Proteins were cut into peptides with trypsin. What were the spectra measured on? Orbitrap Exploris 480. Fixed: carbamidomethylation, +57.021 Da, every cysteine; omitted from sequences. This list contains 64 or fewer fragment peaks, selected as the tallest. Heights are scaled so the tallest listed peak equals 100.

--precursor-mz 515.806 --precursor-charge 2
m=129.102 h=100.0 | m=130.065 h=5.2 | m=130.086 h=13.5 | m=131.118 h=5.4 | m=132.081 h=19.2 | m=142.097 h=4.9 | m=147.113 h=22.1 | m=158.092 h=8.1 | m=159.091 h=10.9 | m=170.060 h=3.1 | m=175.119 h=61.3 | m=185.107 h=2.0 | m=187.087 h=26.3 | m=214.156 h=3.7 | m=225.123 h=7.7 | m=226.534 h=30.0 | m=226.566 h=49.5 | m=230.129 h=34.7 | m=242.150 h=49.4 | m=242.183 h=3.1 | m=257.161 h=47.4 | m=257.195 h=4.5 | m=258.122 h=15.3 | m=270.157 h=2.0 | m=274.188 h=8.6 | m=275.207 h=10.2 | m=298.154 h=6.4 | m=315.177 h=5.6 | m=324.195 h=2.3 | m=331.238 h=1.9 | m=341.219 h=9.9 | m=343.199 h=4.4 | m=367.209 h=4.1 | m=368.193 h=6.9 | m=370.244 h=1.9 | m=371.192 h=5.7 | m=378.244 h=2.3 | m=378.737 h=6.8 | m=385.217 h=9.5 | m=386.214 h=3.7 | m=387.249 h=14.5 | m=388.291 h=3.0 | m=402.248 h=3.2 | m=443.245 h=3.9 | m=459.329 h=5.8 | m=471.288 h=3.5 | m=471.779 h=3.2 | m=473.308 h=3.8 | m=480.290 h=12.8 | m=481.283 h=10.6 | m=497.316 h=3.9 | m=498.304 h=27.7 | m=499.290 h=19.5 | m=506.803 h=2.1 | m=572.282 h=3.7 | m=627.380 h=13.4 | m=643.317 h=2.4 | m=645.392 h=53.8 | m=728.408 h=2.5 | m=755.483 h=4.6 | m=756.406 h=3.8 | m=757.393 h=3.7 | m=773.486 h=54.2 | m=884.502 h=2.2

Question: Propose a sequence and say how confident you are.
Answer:
1) AWKGEALKK [very high]

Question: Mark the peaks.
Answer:
| m/z | ion |
|---|---|
| 147.113 | y1 |
| 275.207 | y2 |
| 388.291 | y3 |
| 459.329 | y4 |
| 645.392 | y6 |
| 773.486 | y7 |
| 387.249 | y7²⁺ |
| 480.290 | y8²⁺ |
| 258.122 | b2 |
| 386.214 | b3 |
| 443.245 | b4 |
| 572.282 | b5 |
| 643.317 | b6 |
| 756.406 | b7 |
| 884.502 | b8 |
| 129.102 | y1-H2O |
| 130.086 | y1-NH3 |
| 257.195 | y2-H2O |
| 627.380 | y6-H2O |
| 755.483 | y7-H2O |
| 378.244 | y7-H2O²⁺ |
| 378.737 | y7-NH3²⁺ |
| 471.288 | y8-H2O²⁺ |
| 471.779 | y8-NH3²⁺ |
| 230.129 | a2 |
| 728.408 | a7 |
| 506.803 | prec-H2O²⁺ |
| 371.192 | int. GEAL |
| 159.091 | W immonium |

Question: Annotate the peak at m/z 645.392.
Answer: m/z 645.392 is y6: the last 6 residues (GEALKK), charge 1+.

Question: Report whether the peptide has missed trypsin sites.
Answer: Missed after K3 and K8; count 2.

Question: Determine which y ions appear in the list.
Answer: y1, y2, y3, y4, y6, y7 and y8.